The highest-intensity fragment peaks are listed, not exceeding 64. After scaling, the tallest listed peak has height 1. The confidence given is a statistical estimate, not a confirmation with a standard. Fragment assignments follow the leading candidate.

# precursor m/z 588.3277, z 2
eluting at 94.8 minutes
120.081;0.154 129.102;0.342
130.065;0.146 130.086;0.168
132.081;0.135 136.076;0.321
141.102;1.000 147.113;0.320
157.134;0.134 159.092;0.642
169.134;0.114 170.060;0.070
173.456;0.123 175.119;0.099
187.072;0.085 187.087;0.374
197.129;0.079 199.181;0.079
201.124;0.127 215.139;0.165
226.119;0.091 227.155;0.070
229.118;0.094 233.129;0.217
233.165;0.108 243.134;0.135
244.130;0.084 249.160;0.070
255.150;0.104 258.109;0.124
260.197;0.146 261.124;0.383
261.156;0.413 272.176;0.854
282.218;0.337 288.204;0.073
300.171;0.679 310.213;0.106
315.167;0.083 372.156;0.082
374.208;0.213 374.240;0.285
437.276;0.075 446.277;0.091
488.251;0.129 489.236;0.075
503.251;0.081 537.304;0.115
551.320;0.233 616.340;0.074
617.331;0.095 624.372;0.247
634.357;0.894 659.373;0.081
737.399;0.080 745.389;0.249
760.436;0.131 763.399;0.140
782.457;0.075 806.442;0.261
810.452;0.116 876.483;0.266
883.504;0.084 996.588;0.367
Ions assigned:
mz,ion
147.113,y1 +K
261.156,y2 +N
374.240,y3 +L
537.304,y4 +Y
634.357,y5 +P
763.399,y6 +E
876.483,y7 +I
300.171,b2 +LW
129.102,y1-H2O
130.086,y1-NH3
244.130,y2-NH3
617.331,y5-NH3
745.389,y6-H2O
272.176,a2
215.139,internal IE-CO
233.129,internal PY-CO
243.134,internal IE
261.124,internal PY
374.208,internal PYL
488.251,internal PYLN
503.251,internal IEPY
136.076,imm. Y
159.092,imm. W
Interpretation: LWIEPYLNK
Probability: 0.99
Mods: none
Molecular formula: C58H86N12O14
Theoretical neutral mass: 1174.6386 Da
Share of listed intensity explained: 54%
Bond coverage: 7 of 8
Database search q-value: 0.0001
Source protein: Uncharacterized protein (HMPREF0397_0827, D5RC92)
Species: Fusobacterium nucleatum

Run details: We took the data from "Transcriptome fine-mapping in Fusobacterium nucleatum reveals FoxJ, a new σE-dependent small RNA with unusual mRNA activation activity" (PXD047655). Sample from Fusobacterium nucleatum subsp. nucleatum ATCC 23726. Recorded for this sample: strain: ATCC 23726; material: cells; genome: NZ_CP028109.1. Proteins were digested with trypsin. Acquired on Orbitrap Fusion with HCD.